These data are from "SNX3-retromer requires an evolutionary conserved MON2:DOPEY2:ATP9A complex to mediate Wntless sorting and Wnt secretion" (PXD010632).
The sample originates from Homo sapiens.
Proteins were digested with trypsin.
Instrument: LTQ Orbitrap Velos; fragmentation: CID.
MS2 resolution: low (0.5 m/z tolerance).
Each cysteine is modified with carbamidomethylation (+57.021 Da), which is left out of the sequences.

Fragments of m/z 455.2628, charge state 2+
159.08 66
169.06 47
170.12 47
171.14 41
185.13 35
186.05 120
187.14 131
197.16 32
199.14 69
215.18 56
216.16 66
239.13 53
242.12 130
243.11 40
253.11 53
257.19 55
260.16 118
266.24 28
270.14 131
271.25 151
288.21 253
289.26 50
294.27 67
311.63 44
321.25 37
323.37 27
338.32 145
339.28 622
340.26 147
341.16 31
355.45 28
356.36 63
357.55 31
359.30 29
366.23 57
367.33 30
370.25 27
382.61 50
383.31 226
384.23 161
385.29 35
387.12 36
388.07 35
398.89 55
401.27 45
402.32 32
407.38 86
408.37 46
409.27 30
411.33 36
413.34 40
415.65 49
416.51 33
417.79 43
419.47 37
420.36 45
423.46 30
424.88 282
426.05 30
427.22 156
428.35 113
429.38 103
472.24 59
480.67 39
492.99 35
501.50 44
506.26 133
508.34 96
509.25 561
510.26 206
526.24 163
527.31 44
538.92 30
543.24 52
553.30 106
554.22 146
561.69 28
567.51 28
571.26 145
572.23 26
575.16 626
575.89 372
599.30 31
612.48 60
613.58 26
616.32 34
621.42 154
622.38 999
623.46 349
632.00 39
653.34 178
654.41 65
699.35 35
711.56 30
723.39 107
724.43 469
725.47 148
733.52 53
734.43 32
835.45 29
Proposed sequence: WTLAVPGR[Label:13C(6)15N(4)]
How sure: firm
Close rivals: none close
Modified residues: a heavy SILAC label on R8 | Molecular formula: C36[13C]6H66N8[15N]4O10 | Precursor mass error: +0.3 ppm | Intensity explained: 38% | Cleavages seen: 7 of 7 | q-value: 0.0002 | Protein: Guanine nucleotide-binding protein subunit beta-like protein 1 (GNB1L, Q9BYB4) | Position in protein: 128-135 | Organism: Homo sapiens | Precursor neutral mass: 908.511 Da | Stretches of unproven order: none
Fragment annotation: 185.13 (y1), 242.12 (y2), 339.28 (y3), 509.25 (y5), 622.38 (y6), 723.39 (y7), 288.21 (b2), 401.27 (b3), 472.24 (b4), 571.26 (b5), 270.14 (b2-H2O), 383.31 (b3-H2O), 553.30 (b5-H2O), 260.16 (a2), 510.26 (y5 iso1), 572.23 (b5 iso1), 623.46 (y6 iso1)